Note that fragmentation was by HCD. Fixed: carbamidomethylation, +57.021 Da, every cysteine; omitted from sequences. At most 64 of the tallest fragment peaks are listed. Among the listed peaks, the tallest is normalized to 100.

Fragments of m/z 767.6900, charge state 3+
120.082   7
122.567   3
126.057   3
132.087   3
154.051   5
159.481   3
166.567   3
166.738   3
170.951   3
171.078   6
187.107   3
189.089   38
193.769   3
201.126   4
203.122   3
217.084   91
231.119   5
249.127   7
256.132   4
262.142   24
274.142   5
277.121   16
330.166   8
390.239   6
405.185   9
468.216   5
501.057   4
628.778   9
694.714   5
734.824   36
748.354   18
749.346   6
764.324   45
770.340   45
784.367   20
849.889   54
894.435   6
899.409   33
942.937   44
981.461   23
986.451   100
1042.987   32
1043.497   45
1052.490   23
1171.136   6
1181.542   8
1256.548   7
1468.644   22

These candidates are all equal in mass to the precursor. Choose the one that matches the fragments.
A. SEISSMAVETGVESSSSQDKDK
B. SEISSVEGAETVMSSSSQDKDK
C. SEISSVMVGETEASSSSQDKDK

Option: C; peptide: SEISSVMVGETEASSSSQDKDK.

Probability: 99%
Annotation: y2-H2O++ = 122.57; y3-NH3++ = 187.11; a2+ = 189.09; internal IS = 201.13; internal VM-CO = 203.12; b2+ = 217.08; internal VM = 231.12; internal SSV-H2O = 256.13; y2+ = 262.14; internal SSV = 274.14; b3+ = 330.17; y3+ = 390.24; internal SSVM = 405.19; y14++ = 734.82; y15++ = 784.37; y16++ = 849.89; y8+ = 894.44; y17++ = 899.41; y18++ = 942.94; y9+ = 981.46; y19++ = 986.45; y20++ = 1042.99; y20++ M+1 = 1043.50; y10+ = 1052.49; y11+ = 1181.54; y14+ = 1468.64